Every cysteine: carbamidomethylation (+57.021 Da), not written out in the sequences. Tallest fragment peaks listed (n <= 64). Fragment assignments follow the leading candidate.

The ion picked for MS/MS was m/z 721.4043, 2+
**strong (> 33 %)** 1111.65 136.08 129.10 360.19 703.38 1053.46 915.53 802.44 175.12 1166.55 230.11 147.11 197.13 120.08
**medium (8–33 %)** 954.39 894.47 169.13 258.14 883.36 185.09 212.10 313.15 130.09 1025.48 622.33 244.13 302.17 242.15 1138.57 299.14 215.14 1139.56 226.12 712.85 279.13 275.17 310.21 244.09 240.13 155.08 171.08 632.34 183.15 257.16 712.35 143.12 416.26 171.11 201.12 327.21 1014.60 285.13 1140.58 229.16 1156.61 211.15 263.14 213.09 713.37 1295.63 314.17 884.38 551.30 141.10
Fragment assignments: 175.12 -> y1 +R | 416.26 -> y4 +VAA | 632.34 -> y6 +TD | 703.38 -> y7 +A | 802.44 -> y8 +V | 915.53 -> y9 +L | 1014.60 -> y10 +V | 1111.65 -> y11 +P | 230.11 -> b3 +AGT | 212.10 -> b3-H2O | 313.15 -> b4-H2O | 242.15 -> internal-VAA | 310.21 -> internal-PVL
Best candidate: AGTTPVLVATDVAAR [0.99]
Molecular formula: C62H108N18O21
Monoisotopic mass: 1440.7936 Da
Precursor mass error: +0.3 ppm
Intensity explained: 29%
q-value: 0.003
Measured neutral mass: 1440.794 Da

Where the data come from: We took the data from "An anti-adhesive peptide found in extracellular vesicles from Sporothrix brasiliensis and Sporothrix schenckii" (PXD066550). Sample origin: Sporothrix sp. Digestion was done with trypsin. Precursors were fragmented using HCD; instrument: Orbitrap Exploris 480.